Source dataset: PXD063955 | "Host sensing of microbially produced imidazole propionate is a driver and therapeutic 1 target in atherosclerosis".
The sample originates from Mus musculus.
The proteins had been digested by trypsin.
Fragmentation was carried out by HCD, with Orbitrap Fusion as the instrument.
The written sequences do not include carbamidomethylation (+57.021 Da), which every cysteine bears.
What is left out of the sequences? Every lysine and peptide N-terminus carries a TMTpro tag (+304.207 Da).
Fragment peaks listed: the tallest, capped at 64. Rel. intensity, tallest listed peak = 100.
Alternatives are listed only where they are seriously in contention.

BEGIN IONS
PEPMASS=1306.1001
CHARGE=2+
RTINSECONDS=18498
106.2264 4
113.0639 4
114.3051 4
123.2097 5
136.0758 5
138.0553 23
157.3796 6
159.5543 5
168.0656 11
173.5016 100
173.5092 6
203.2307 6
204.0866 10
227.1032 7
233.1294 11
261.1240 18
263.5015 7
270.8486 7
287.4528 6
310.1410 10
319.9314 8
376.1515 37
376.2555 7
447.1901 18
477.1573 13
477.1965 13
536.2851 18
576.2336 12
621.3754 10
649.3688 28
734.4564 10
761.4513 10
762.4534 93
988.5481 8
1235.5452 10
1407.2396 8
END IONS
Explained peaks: 376.26 b1 +A, 536.29 b2 +C, 649.37 b3 +L, 762.45 b4 +L, 988.55 b6 +PE, 621.38 a3, 734.46 a4, 376.15 int PYD, 447.19 int PYDA, 576.23 int PYDAE, 136.08 immonium Y
Candidate sequences:
#1 ACLLPETVNMEEYPYDAEY (confidence 90%)
Calculated monoisotopic mass: 2610.1830 Da
Matched intensity: 44%
Backbone bonds with an ion: 5 of 18
Source protein: Aldose reductase-related protein 2 (Akr1b8, P45377)
Position in protein: 298-316
Organism: Mus musculus
Measured neutral mass: 2610.186 Da